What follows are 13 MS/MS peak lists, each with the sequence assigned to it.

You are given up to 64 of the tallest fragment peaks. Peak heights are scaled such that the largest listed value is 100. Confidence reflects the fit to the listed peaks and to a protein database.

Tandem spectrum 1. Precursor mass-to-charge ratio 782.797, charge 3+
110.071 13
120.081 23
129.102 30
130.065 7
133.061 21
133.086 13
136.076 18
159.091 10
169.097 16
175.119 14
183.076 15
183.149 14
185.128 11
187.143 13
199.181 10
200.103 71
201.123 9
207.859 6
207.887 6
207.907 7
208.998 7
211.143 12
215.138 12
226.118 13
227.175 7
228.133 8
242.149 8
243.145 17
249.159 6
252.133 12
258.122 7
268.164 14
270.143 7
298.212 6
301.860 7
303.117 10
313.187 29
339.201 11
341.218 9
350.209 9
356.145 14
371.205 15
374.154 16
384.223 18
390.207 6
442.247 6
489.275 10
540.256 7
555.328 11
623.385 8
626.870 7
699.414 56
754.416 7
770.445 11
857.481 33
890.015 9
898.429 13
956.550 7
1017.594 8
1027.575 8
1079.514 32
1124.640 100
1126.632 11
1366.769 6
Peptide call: AQIALAWLLNKPAVSAPIVGASR
Confidence: near certain
Elemental formula: C108H180N30O28
Peaks accounted for:
110.071 13 ?
120.081 23 ?
129.102 30 ?
130.065 7 ?
133.061 21 ?
133.086 13 ?
136.076 18 ?
159.091 10 imm W
169.097 16 PA internal
175.119 14 y1+
183.076 15 b2-NH3+
183.149 14 PI-CO internal
185.128 11 IA internal
187.143 13 ?
199.181 10 LL-CO internal
200.103 71 b2+
201.123 9 ?
207.859 6 ?
207.887 6 ?
207.907 7 ?
208.998 7 ?
211.143 12 PI internal
215.138 12 ?
226.118 13 ?
227.175 7 LL internal
228.133 8 LN internal
242.149 8 QI internal
243.145 17 NK internal
249.159 6 ?
252.133 12 ?
258.122 7 AW internal
268.164 14 PAV internal
270.143 7 ?
298.212 6 IAL internal
301.860 7 ?
303.117 10 ?
313.187 29 b3+
339.201 11 ?
341.218 9 LLN internal
350.209 9 y7++
356.145 14 ?
371.205 15 LAW internal
374.154 16 ?
384.223 18 b4+
390.207 6 y4+
442.247 6 ALAW internal
489.275 10 y5+
540.256 7 ?
555.328 11 ?
623.385 8 ?
626.870 7 y13++
699.414 56 y7+
754.416 7 b7+
770.445 11 y8+
857.481 33 y9+
890.015 9 y17++
898.429 13 ?
956.550 7 y10+
1017.594 8 y20++
1027.575 8 y11+
1079.514 32 ?
1124.640 100 y12+
1126.632 11 ?
1366.769 6 y14+

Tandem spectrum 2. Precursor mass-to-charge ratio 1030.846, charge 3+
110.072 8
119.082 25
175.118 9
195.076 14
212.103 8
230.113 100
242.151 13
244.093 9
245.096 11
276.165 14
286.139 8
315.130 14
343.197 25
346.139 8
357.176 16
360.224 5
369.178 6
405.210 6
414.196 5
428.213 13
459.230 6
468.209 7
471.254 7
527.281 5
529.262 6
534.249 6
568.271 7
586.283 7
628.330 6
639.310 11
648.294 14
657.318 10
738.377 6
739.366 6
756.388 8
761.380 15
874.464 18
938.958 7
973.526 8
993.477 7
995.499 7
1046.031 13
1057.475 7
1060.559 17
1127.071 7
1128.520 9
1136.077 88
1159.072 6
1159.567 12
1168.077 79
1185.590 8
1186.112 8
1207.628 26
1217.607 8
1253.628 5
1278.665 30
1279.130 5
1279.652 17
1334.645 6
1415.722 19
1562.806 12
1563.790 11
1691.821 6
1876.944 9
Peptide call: TQLQDAVPM[Oxidation]TLGQEFHAFSVLLNEETR
Confidence: near certain
Elemental formula: C135H212N36O45S
Peaks accounted for:
110.072 8 imm H
119.082 25 ?
175.118 9 y1+
195.076 14 ?
212.103 8 b2-H2O+
230.113 100 b2+
242.151 13 QL internal
244.093 9 QD internal
245.096 11 PM[Oxidation] internal
276.165 14 y2+
286.139 8 DAV internal
315.130 14 QDA internal
343.197 25 b3+
346.139 8 PM[Oxidation]T internal
357.176 16 LQD internal
360.224 5 ?
369.178 6 ?
405.210 6 y3+
414.196 5 QDAV internal
428.213 13 LQDA internal
459.230 6 ?
468.209 7 ?
471.254 7 b4+
527.281 5 ?
529.262 6 ?
534.249 6 y4+
568.271 7 b5-H2O+
586.283 7 b5+
628.330 6 ?
639.310 11 b6-H2O+
648.294 14 y5+
657.318 10 b6+
738.377 6 b7-H2O+
739.366 6 b7-NH3+
756.388 8 b7+
761.380 15 y6+
874.464 18 y7+
938.958 7 y16++
973.526 8 y8+
993.477 7 ?
995.499 7 y17++
1046.031 13 y18++
1057.475 7 ?
1060.559 17 y9+
1127.071 7 ?
1128.520 9 ?
1136.077 88 y20-CH4SO++
1159.072 6 y20-H2O++
1159.567 12 y20-NH3++
1168.077 79 y20++
1185.590 8 ?
1186.112 8 ?
1207.628 26 y10+
1217.607 8 y21++
1253.628 5 b12-H2O+
1278.665 30 y11+
1279.130 5 b23++
1279.652 17 ?
1334.645 6 b24-H2O++
1415.722 19 y12+
1562.806 12 y13+
1563.790 11 ?
1691.821 6 y14+
1876.944 9 y16+

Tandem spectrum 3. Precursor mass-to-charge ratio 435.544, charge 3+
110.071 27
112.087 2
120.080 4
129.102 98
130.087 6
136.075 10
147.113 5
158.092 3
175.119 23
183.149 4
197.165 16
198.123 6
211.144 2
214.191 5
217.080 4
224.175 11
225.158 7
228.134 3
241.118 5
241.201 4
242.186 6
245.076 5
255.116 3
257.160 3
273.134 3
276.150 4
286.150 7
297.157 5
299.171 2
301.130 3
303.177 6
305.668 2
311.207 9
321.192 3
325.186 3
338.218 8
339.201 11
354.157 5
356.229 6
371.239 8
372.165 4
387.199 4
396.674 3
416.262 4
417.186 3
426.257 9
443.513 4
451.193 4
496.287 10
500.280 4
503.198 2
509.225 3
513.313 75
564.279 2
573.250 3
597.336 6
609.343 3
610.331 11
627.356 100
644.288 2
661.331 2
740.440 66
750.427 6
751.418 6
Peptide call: KVDDDAPLM[Oxidation]ER
Confidence: very likely
Elemental formula: C53H89N15O21S
Peaks accounted for:
110.071 27 ?
112.087 2 imm R-NH3
120.080 4 ?
129.102 98 ?
130.087 6 ?
136.075 10 ?
147.113 5 ?
158.092 3 y1-NH3+
175.119 23 y1+
183.149 4 ?
197.165 16 ?
198.123 6 ?
211.144 2 b2-NH3+
214.191 5 ?
217.080 4 ?
224.175 11 ?
225.158 7 ?
228.134 3 ?
241.118 5 ?
241.201 4 ?
242.186 6 ?
245.076 5 ?
255.116 3 ?
257.160 3 ?
273.134 3 ?
276.150 4 ?
286.150 7 y2-H2O+
297.157 5 ?
299.171 2 ?
301.130 3 ?
303.177 6 ?
305.668 2 ?
311.207 9 ?
321.192 3 ?
325.186 3 b3-H2O+
338.218 8 ?
339.201 11 ?
354.157 5 ?
356.229 6 ?
371.239 8 ?
372.165 4 ?
387.199 4 y3-CH4SO+
396.674 3 ?
416.262 4 ?
417.186 3 ?
426.257 9 ?
443.513 4 ?
451.193 4 y3+
496.287 10 ?
500.280 4 y4-CH4SO+
503.198 2 ?
509.225 3 ?
513.313 75 ?
564.279 2 y4+
573.250 3 b5+
597.336 6 y5-CH4SO+
609.343 3 ?
610.331 11 ?
627.356 100 ?
644.288 2 b6+
661.331 2 y5+
740.440 66 ?
750.427 6 ?
751.418 6 ?

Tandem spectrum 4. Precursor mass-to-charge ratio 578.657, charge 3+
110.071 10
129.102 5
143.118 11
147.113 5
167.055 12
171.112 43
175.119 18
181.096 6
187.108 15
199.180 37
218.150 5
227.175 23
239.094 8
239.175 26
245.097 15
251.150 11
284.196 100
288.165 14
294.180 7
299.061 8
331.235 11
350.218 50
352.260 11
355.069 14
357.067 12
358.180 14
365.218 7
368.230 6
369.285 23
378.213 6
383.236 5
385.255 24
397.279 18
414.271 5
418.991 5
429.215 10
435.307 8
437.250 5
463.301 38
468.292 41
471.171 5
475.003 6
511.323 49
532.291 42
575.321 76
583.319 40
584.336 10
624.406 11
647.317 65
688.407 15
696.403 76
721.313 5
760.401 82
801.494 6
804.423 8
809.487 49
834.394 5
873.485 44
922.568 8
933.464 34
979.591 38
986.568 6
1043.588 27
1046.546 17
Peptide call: LVHLPEDELLPM[Oxidation]LAK
Confidence: near certain
Elemental formula: C79H132N18O23S
Peaks accounted for:
110.071 10 imm H
129.102 5 y1-H2O+
143.118 11 ?
147.113 5 y1+
167.055 12 ?
171.112 43 ?
175.119 18 ?
181.096 6 ?
187.108 15 ?
199.180 37 ?
218.150 5 y2+
227.175 23 ?
239.094 8 ?
239.175 26 ?
245.097 15 ?
251.150 11 ?
284.196 100 ?
288.165 14 y5++
294.180 7 ?
299.061 8 ?
331.235 11 y3+
350.218 50 b3+
352.260 11 ?
355.069 14 ?
357.067 12 ?
358.180 14 LPM[Oxidation] internal
365.218 7 ?
368.230 6 ?
369.285 23 ?
378.213 6 ?
383.236 5 ?
385.255 24 ?
397.279 18 ?
414.271 5 y4-CH4SO+
418.991 5 ?
429.215 10 PM[Oxidation]LA internal
435.307 8 a4+
437.250 5 ?
463.301 38 b4+
468.292 41 ?
471.171 5 PEDE internal
475.003 6 ?
511.323 49 y5-CH4SO+
532.291 42 ?
575.321 76 y5+
583.319 40 ?
584.336 10 ?
624.406 11 y6-CH4SO+
647.317 65 ?
688.407 15 y6+
696.403 76 ?
721.313 5 ?
760.401 82 ?
801.494 6 y7+
804.423 8 b7+
809.487 49 ?
834.394 5 ?
873.485 44 ?
922.568 8 ?
933.464 34 b8+
979.591 38 ?
986.568 6 ?
1043.588 27 ?
1046.546 17 b9+

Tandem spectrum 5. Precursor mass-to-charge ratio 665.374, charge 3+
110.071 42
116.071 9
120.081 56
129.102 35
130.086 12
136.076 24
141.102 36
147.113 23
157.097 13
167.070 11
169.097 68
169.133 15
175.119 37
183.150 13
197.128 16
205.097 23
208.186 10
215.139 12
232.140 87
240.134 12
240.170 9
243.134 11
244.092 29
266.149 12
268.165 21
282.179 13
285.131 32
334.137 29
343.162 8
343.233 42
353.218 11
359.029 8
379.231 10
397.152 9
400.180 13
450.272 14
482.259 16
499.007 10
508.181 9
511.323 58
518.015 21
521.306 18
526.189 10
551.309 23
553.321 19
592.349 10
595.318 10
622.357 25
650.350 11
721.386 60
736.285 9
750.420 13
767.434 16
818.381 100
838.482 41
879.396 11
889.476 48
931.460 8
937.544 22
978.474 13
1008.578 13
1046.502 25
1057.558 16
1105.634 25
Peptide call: APAPIAAEPAPAVAQQPAPVK
Confidence: near certain
Elemental formula: C91H148N24O26
Peaks accounted for:
110.071 42 ?
116.071 9 ?
120.081 56 ?
129.102 35 y1-H2O+
130.086 12 y1-NH3+
136.076 24 ?
141.102 36 a2+
147.113 23 y1+
157.097 13 ?
167.070 11 ?
169.097 68 b2+
169.133 15 ?
175.119 37 ?
183.150 13 ?
197.128 16 ?
205.097 23 ?
208.186 10 ?
215.139 12 ?
232.140 87 ?
240.134 12 b3+
240.170 9 ?
243.134 11 ?
244.092 29 ?
266.149 12 PAP internal
268.165 21 PAV internal
282.179 13 API internal
285.131 32 ?
334.137 29 ?
343.162 8 ?
343.233 42 y3+
353.218 11 APIA internal
359.029 8 ?
379.231 10 PAPI internal
397.152 9 ?
400.180 13 ?
450.272 14 b5+
482.259 16 PIAAE internal
499.007 10 ?
508.181 9 ?
511.323 58 y5+
518.015 21 ?
521.306 18 b6+
526.189 10 ?
551.309 23 ?
553.321 19 y11++
592.349 10 b7+
595.318 10 PAVAQQ internal
622.357 25 y6-NH3+
650.350 11 ?
721.386 60 b8+
736.285 9 ?
750.420 13 y7-NH3+
767.434 16 y7+
818.381 100 ?
838.482 41 y8+
879.396 11 ?
889.476 48 b10+
931.460 8 ?
937.544 22 y9+
978.474 13 ?
1008.578 13 y10+
1046.502 25 ?
1057.558 16 b12+
1105.634 25 y11+

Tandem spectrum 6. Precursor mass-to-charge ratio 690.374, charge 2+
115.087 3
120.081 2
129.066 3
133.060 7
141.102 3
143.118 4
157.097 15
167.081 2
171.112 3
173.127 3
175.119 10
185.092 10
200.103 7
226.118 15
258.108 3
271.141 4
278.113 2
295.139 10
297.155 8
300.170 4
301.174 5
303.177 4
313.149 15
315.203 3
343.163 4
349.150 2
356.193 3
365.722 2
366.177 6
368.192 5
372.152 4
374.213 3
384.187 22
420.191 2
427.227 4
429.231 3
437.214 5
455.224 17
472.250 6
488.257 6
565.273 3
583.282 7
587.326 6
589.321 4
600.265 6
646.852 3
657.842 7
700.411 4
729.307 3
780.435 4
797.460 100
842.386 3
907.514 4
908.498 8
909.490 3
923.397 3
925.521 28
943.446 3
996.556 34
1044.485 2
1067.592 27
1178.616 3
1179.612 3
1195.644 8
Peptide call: SPQAAQPLVNAGAR
Confidence: near certain
Elemental formula: C58H98N20O19
Peaks accounted for:
115.087 3 ?
120.081 2 ?
129.066 3 AG internal
133.060 7 ?
141.102 3 ?
143.118 4 ?
157.097 15 a2+
167.081 2 b2-H2O+
171.112 3 ?
173.127 3 ?
175.119 10 y1+
185.092 10 b2+
200.103 7 QA internal
226.118 15 PQ internal
258.108 3 ?
271.141 4 QAA internal
278.113 2 ?
295.139 10 b3-H2O+
297.155 8 PQA internal
300.170 4 ?
301.174 5 ?
303.177 4 y3+
313.149 15 b3+
315.203 3 ?
343.163 4 ?
349.150 2 ?
356.193 3 a4+
365.722 2 ?
366.177 6 b4-H2O+
368.192 5 PQAA internal
372.152 4 ?
374.213 3 y4+
384.187 22 b4+
420.191 2 ?
427.227 4 a5+
429.231 3 ?
437.214 5 b5-H2O+
455.224 17 b5+
472.250 6 ?
488.257 6 y5+
565.273 3 b6-H2O+
583.282 7 b6+
587.326 6 y6+
589.321 4 ?
600.265 6 ?
646.852 3 y13++
657.842 7 ?
700.411 4 y7+
729.307 3 ?
780.435 4 y8-NH3+
797.460 100 y8+
842.386 3 ?
907.514 4 ?
908.498 8 y9-NH3+
909.490 3 ?
923.397 3 ?
925.521 28 y9+
943.446 3 ?
996.556 34 y10+
1044.485 2 ?
1067.592 27 y11+
1178.616 3 y12-NH3+
1179.612 3 y12-NH3+ 13C
1195.644 8 y12+

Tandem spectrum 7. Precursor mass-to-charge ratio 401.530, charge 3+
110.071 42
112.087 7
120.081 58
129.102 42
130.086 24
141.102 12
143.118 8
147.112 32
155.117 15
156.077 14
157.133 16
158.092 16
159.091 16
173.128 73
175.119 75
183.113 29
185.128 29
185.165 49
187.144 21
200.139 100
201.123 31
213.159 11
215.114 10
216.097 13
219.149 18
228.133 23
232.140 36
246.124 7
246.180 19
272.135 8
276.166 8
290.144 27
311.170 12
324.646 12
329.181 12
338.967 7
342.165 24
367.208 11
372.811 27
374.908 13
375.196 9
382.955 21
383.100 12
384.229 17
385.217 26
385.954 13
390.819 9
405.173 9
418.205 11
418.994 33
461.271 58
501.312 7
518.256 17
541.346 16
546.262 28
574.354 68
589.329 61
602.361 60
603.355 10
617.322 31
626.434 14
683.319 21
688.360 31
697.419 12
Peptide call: VFSWHQADGR
Confidence: near certain
Elemental formula: C54H75N17O15
Peaks accounted for:
110.071 42 imm H
112.087 7 imm R-NH3
120.081 58 imm F
129.102 42 ?
130.086 24 ?
141.102 12 ?
143.118 8 ?
147.112 32 ?
155.117 15 ?
156.077 14 ?
157.133 16 ?
158.092 16 y1-NH3+
159.091 16 imm W
173.128 73 ?
175.119 75 y1+
183.113 29 ?
185.128 29 ?
185.165 49 ?
187.144 21 ?
200.139 100 ?
201.123 31 ?
213.159 11 ?
215.114 10 y2-NH3+
216.097 13 ?
219.149 18 a2+
228.133 23 ?
232.140 36 y2+
246.124 7 ?
246.180 19 ?
272.135 8 ?
276.166 8 ?
290.144 27 ?
311.170 12 ?
324.646 12 ?
329.181 12 ?
338.967 7 ?
342.165 24 y6++
367.208 11 ?
372.811 27 ?
374.908 13 ?
375.196 9 ?
382.955 21 ?
383.100 12 ?
384.229 17 ?
385.217 26 ?
385.954 13 ?
390.819 9 ?
405.173 9 ?
418.205 11 y4+
418.994 33 ?
461.271 58 ?
501.312 7 ?
518.256 17 ?
541.346 16 ?
546.262 28 y5+
574.354 68 ?
589.329 61 ?
602.361 60 ?
603.355 10 ?
617.322 31 ?
626.434 14 ?
683.319 21 y6+
688.360 31 ?
697.419 12 ?

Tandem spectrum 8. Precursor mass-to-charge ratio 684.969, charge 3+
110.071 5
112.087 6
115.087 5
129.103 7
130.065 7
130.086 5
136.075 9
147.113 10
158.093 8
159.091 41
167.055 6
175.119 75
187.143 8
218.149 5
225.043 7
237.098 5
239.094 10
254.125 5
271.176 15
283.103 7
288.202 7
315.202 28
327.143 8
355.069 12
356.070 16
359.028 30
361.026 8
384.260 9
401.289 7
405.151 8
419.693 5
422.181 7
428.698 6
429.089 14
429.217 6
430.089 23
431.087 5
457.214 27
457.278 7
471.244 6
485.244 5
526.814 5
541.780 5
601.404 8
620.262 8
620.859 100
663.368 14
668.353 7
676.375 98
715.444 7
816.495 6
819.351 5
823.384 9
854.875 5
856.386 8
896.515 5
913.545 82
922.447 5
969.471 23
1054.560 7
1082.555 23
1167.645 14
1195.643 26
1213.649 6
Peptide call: ASWAYDNDAHVTEYDPAK
Confidence: very likely
Elemental formula: C91H125N23O32
Peaks accounted for:
110.071 5 imm H
112.087 6 ?
115.087 5 ?
129.103 7 y1-H2O+
130.065 7 ?
130.086 5 y1-NH3+
136.075 9 imm Y
147.113 10 y1+
158.093 8 ?
159.091 41 imm W
167.055 6 ?
175.119 75 ?
187.143 8 ?
218.149 5 y2+
225.043 7 ?
237.098 5 ?
239.094 10 ?
254.125 5 ?
271.176 15 ?
283.103 7 ?
288.202 7 ?
315.202 28 y3+
327.143 8 b3-H2O+
355.069 12 ?
356.070 16 ?
359.028 30 ?
361.026 8 ?
384.260 9 ?
401.289 7 ?
405.151 8 ?
419.693 5 ?
422.181 7 ?
428.698 6 ?
429.089 14 ?
429.217 6 ?
430.089 23 ?
431.087 5 ?
457.214 27 ?
457.278 7 ?
471.244 6 ?
485.244 5 ?
526.814 5 ?
541.780 5 ?
601.404 8 ?
620.262 8 ?
620.859 100 ?
663.368 14 ?
668.353 7 ?
676.375 98 ?
715.444 7 ?
816.495 6 ?
819.351 5 y14++
823.384 9 y7+
854.875 5 y15++
856.386 8 ?
896.515 5 ?
913.545 82 ?
922.447 5 y8+
969.471 23 ?
1054.560 7 ?
1082.555 23 ?
1167.645 14 ?
1195.643 26 ?
1213.649 6 ?

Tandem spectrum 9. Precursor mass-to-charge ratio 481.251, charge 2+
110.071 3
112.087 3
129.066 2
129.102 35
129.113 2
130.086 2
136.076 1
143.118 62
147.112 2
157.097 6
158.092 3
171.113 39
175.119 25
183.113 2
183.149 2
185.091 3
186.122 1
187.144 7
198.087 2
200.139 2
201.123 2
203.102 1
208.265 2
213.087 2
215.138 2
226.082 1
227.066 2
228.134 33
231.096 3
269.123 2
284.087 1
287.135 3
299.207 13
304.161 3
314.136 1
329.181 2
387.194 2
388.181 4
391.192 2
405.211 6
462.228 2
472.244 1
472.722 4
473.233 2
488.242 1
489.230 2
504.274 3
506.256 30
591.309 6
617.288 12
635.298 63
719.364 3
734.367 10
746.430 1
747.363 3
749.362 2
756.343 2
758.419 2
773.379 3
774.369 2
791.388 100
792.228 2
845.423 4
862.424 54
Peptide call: VAGVETTER
Confidence: near certain
Elemental formula: C39H68N12O16
Peaks accounted for:
110.071 3 ?
112.087 3 imm R-NH3
129.066 2 AG internal
129.102 35 GV-CO internal
129.113 2 imm R
130.086 2 ?
136.076 1 ?
143.118 62 a2+
147.112 2 ?
157.097 6 GV internal
158.092 3 y1-NH3+
171.113 39 b2+
175.119 25 y1+
183.113 2 ?
183.149 2 ?
185.091 3 TT-H2O internal
186.122 1 ?
187.144 7 ?
198.087 2 ?
200.139 2 a3+
201.123 2 ?
203.102 1 TT internal
208.265 2 ?
213.087 2 ET-H2O internal
215.138 2 ?
226.082 1 ?
227.066 2 ?
228.134 33 b3+
231.096 3 ET internal
269.123 2 ?
284.087 1 ?
287.135 3 y2-NH3+
299.207 13 ?
304.161 3 y2+
314.136 1 ?
329.181 2 ?
387.194 2 y3-H2O+
388.181 4 y3-NH3+
391.192 2 ?
405.211 6 y3+
462.228 2 ?
472.244 1 prec-H2O++
472.722 4 ?
473.233 2 ?
488.242 1 y4-H2O+
489.230 2 y4-NH3+
504.274 3 ?
506.256 30 y4+
591.309 6 ?
617.288 12 y5-H2O+
635.298 63 y5+
719.364 3 ?
734.367 10 y6+
746.430 1 ?
747.363 3 ?
749.362 2 ?
756.343 2 ?
758.419 2 ?
773.379 3 y7-H2O+
774.369 2 y7-NH3+
791.388 100 y7+
792.228 2 ?
845.423 4 ?
862.424 54 y8+

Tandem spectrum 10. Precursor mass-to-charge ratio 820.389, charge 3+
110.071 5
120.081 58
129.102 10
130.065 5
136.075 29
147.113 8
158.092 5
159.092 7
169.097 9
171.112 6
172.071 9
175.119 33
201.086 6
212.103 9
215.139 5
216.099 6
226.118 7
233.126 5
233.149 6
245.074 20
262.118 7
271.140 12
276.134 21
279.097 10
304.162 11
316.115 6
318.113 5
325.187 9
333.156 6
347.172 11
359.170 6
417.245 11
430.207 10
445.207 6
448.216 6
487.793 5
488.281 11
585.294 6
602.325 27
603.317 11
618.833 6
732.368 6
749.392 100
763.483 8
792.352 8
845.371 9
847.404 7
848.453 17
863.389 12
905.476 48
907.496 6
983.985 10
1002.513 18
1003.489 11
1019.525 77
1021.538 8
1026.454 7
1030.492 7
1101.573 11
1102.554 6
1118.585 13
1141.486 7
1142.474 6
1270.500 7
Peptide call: AGFATSQEAYDEAVNGVFNALER
Confidence: near certain
Elemental formula: C107H159N29O38
Peaks accounted for:
110.071 5 ?
120.081 58 imm F
129.102 10 ?
130.065 5 ?
136.075 29 imm Y
147.113 8 ?
158.092 5 y1-NH3+
159.092 7 ?
169.097 9 ?
171.112 6 AV internal
172.071 9 NG internal
175.119 33 y1+
201.086 6 EA internal
212.103 9 ?
215.139 5 ?
216.099 6 SQ internal
226.118 7 ?
233.126 5 ?
233.149 6 ?
245.074 20 ?
262.118 7 FN internal
271.140 12 VNG internal
276.134 21 b3+
279.097 10 YD internal
304.162 11 y2+
316.115 6 DEA internal
318.113 5 ?
325.187 9 ?
333.156 6 FNA internal
347.172 11 b4+
359.170 6 ?
417.245 11 y3+
430.207 10 b5-H2O+
445.207 6 ?
448.216 6 b5+
487.793 5 ?
488.281 11 y4+
585.294 6 y5-NH3+
602.325 27 y5+
603.317 11 ?
618.833 6 ?
732.368 6 y6-NH3+
749.392 100 y6+
763.483 8 ?
792.352 8 b8+
845.371 9 b9-H2O+
847.404 7 ?
848.453 17 y7+
863.389 12 b9+
905.476 48 y8+
907.496 6 ?
983.985 10 ?
1002.513 18 y9-NH3+
1003.489 11 ?
1019.525 77 y9+
1021.538 8 ?
1026.454 7 b10+
1030.492 7 ?
1101.573 11 y10-NH3+
1102.554 6 ?
1118.585 13 y10+
1141.486 7 b11+
1142.474 6 ?
1270.500 7 ?

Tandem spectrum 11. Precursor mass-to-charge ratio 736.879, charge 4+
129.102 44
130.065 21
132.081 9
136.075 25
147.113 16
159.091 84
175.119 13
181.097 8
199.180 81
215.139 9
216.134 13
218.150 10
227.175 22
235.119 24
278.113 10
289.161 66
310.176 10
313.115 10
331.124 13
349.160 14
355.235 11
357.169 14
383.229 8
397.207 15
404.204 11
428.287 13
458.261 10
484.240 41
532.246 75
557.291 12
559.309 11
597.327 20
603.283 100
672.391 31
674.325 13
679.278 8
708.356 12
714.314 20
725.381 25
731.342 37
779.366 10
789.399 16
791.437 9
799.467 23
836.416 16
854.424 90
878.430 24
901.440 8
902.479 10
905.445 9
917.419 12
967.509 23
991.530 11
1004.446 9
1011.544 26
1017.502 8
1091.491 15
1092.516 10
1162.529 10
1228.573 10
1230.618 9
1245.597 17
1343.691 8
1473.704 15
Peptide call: LIQSDPHNPIDLKPTLASSWQAGADNR
Confidence: near certain
Elemental formula: C128H202N38O42
Peaks accounted for:
129.102 44 ?
130.065 21 ?
132.081 9 ?
136.075 25 ?
147.113 16 ?
159.091 84 imm W
175.119 13 y1+
181.097 8 ?
199.180 81 a2+
215.139 9 TL internal
216.134 13 ?
218.150 10 ?
227.175 22 b2+
235.119 24 PH internal
278.113 10 ?
289.161 66 y2+
310.176 10 ?
313.115 10 QSD-H2O internal
331.124 13 QSD internal
349.160 14 PHN internal
355.235 11 b3+
357.169 14 y7-H2O++
383.229 8 PTLA internal
397.207 15 ?
404.204 11 ?
428.287 13 ?
458.261 10 ?
484.240 41 ?
532.246 75 y5+
557.291 12 b5+
559.309 11 ?
597.327 20 ?
603.283 100 y6+
672.391 31 ?
674.325 13 PHNPID internal
679.278 8 ?
708.356 12 ?
714.314 20 y7-NH3+
725.381 25 ?
731.342 37 y7+
779.366 10 ?
789.399 16 ?
791.437 9 ?
799.467 23 ?
836.416 16 ?
854.424 90 ?
878.430 24 ?
901.440 8 ?
902.479 10 ?
905.445 9 b8+
917.419 12 y8+
967.509 23 ?
991.530 11 ?
1004.446 9 y9+
1011.544 26 ?
1017.502 8 ?
1091.491 15 y10+
1092.516 10 ?
1162.529 10 y11+
1228.573 10 ?
1230.618 9 b11+
1245.597 17 ?
1343.691 8 b12+
1473.704 15 y14+

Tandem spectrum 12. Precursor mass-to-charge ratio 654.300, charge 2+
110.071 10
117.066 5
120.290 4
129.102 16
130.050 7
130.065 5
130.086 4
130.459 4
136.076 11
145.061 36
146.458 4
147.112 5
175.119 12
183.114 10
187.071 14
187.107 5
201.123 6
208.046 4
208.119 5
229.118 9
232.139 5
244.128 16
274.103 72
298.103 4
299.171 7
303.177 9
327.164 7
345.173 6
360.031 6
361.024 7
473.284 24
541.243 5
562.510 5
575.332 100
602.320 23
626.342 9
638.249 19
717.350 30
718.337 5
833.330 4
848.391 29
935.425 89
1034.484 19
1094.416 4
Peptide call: SGEVSMDEGIAGR
Confidence: near certain
Elemental formula: C51H86N16O22S
Peaks accounted for:
110.071 10 ?
117.066 5 a2+
120.290 4 ?
129.102 16 ?
130.050 7 ?
130.065 5 ?
130.086 4 ?
130.459 4 ?
136.076 11 ?
145.061 36 b2+
146.458 4 ?
147.112 5 ?
175.119 12 y1+
183.114 10 ?
187.071 14 GE internal
187.107 5 VS internal
201.123 6 EV-CO internal
208.046 4 ?
208.119 5 ?
229.118 9 EV internal
232.139 5 y2+
244.128 16 ?
274.103 72 b3+
298.103 4 ?
299.171 7 GIAG internal
303.177 9 y3+
327.164 7 ?
345.173 6 ?
360.031 6 ?
361.024 7 ?
473.284 24 y5+
541.243 5 ?
562.510 5 ?
575.332 100 ?
602.320 23 y6+
626.342 9 ?
638.249 19 ?
717.350 30 y7+
718.337 5 ?
833.330 4 ?
848.391 29 y8+
935.425 89 y9+
1034.484 19 y10+
1094.416 4 ?

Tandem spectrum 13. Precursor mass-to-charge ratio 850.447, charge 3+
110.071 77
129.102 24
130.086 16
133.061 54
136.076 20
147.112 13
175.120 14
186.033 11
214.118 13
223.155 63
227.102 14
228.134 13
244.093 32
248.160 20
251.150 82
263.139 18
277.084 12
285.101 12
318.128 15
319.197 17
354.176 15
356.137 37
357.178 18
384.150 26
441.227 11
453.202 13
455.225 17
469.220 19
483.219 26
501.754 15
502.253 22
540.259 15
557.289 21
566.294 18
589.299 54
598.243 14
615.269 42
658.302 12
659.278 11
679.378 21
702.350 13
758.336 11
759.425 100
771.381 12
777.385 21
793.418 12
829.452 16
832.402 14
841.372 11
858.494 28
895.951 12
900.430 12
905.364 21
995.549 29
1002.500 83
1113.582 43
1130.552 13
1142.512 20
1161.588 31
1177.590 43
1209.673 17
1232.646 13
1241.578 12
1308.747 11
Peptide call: HLSDLLNM[Oxidation]SDVVTLHVPETLATK
Confidence: near certain
Elemental formula: C111H185N29O37S
Peaks accounted for:
110.071 77 imm H
129.102 24 y1-H2O+
130.086 16 y1-NH3+
133.061 54 ?
136.076 20 ?
147.112 13 y1+
175.120 14 ?
186.033 11 ?
214.118 13 ?
223.155 63 a2+
227.102 14 ?
228.134 13 ?
244.093 32 ?
248.160 20 y2+
251.150 82 b2+
263.139 18 ?
277.084 12 ?
285.101 12 ?
318.128 15 ?
319.197 17 y3+
354.176 15 ?
356.137 37 ?
357.178 18 ?
384.150 26 ?
441.227 11 ?
453.202 13 b4+
455.225 17 ?
469.220 19 ?
483.219 26 ?
501.754 15 ?
502.253 22 ?
540.259 15 ?
557.289 21 ?
566.294 18 b5+
589.299 54 ?
598.243 14 ?
615.269 42 ?
658.302 12 ?
659.278 11 ?
679.378 21 b6+
702.350 13 ?
758.336 11 ?
759.425 100 y7+
771.381 12 ?
777.385 21 ?
793.418 12 b7+
829.452 16 ?
832.402 14 ?
841.372 11 ?
858.494 28 y8+
895.951 12 b16++
900.430 12 ?
905.364 21 ?
995.549 29 y9+
1002.500 83 ?
1113.582 43 ?
1130.552 13 ?
1142.512 20 b10+
1161.588 31 ?
1177.590 43 ?
1209.673 17 y11+
1232.646 13 ?
1241.578 12 b11+
1308.747 11 y12+

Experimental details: For digestion, trypsin was used. Run on Q Exactive, fragmented with HCD.